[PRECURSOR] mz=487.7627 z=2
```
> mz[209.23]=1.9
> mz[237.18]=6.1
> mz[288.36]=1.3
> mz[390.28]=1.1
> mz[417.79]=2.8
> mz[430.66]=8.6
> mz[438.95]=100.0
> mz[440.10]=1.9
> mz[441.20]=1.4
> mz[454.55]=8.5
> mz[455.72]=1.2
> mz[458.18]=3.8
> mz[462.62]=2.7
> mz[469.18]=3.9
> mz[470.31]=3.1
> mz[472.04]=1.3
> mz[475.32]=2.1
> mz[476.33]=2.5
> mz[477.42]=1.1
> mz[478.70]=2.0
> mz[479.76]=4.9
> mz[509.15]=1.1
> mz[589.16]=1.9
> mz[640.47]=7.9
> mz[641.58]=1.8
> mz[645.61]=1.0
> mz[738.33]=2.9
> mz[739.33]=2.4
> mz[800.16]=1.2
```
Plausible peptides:
1. HVIS[+79.9663]GILR, 0.50
2. HVLS[+79.9663]GLIR, 0.50
Fragment annotation for the first candidate:
ion	m/z
b2	237.18
precursor-H3PO4(2+)	438.95
y4	458.18
b5-H3PO4	476.33
y6-H3PO4	640.47
y6-H3PO4 13C	641.58
y6	738.33

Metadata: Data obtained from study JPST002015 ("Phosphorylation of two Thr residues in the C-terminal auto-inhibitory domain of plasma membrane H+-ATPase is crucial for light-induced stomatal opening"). Species sampled: Arabidopsis thaliana. The study asks how blue light activates the plasma membrane H+-ATPase in Arabidopsis guard cells. Guard cell protoplasts pre-illuminated with red light were given a blue light pulse and sampled before and at timepoints after the pulse for phosphoproteome analysis. Site-directed mutants of AHA1 phosphosites were used to test function. Experimental condition: material: guard cell protoplasts; extract: phosphopeptides (HAMMOC enrichment). Peptides were generated by digestion with trypsin. MS instrument: LTQ Orbitrap. Fragment m/z values are accurate only to about 0.5.